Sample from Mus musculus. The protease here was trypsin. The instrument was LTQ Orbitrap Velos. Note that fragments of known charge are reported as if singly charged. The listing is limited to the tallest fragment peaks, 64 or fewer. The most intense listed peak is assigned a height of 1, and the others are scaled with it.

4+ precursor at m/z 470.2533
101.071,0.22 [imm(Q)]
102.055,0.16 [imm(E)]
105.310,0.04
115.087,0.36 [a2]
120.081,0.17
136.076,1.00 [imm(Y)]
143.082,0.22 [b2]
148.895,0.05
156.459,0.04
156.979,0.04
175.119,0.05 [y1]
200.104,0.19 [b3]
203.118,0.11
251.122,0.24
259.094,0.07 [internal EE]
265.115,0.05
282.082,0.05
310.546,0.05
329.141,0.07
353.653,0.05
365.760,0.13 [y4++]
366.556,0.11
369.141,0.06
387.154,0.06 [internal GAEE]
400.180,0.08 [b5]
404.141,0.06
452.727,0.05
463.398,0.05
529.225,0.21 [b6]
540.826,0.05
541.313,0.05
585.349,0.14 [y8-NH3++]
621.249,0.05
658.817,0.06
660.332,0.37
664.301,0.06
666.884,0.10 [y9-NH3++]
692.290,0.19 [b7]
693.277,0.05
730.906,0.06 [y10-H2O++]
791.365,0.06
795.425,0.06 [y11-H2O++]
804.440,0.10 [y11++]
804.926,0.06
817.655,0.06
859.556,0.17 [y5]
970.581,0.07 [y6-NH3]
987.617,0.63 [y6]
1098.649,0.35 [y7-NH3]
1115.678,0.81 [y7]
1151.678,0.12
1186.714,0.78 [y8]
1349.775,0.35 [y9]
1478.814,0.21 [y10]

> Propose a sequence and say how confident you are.
AAGAEEYAQQEVVK[TMT6plex]R [99%]

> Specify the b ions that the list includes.
b2, b3, b5, b6 and b7.

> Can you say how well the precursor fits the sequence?
The deviation from the calculated m/z of 470.2534 is -0.3 ppm.